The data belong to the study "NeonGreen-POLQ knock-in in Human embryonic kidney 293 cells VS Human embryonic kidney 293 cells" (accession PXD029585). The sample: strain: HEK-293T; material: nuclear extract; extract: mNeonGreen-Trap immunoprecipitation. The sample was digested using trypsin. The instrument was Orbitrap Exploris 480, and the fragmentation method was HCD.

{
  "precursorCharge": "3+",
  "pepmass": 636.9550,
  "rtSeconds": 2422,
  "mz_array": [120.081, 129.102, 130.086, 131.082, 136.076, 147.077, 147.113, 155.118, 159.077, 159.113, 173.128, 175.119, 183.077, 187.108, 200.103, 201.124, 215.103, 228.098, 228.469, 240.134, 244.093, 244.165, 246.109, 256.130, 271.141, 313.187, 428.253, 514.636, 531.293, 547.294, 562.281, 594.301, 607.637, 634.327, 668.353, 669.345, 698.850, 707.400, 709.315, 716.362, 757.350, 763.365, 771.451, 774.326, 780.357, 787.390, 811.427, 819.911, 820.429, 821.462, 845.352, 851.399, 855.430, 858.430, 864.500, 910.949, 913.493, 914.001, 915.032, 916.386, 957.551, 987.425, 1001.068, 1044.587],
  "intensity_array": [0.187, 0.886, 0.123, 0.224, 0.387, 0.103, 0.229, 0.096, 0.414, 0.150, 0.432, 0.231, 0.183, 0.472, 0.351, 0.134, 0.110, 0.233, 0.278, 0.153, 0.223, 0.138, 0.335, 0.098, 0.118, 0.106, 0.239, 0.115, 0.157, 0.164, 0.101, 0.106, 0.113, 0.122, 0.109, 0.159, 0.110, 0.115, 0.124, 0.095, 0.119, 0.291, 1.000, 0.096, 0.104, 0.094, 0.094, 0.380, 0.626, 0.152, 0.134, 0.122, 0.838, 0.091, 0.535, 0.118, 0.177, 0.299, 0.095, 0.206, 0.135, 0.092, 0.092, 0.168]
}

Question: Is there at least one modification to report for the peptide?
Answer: Yes, oxidation on M13.

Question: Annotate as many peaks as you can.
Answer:
mz,ion
129.10,y1-18
130.09,y1-17
131.08,y3^2+
147.11,y1
187.11,y2-17
240.13,b2-18
562.28,y6
709.32,y7
716.36,y8-64
774.33,b6
780.36,y8
787.39,y9-64
845.35,b7
851.40,y9
858.43,y10-64
916.39,b8
987.43,b9

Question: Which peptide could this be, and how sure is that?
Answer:
#1 KEEEEEAAAAAAM(ox)ATEGGK: 0.99

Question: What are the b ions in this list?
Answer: b6, b7, b8 and b9.

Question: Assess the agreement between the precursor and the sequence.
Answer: Error in ppm: +0.7 (calculated m/z 636.9546).

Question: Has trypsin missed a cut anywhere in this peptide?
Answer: missed=1; after K1.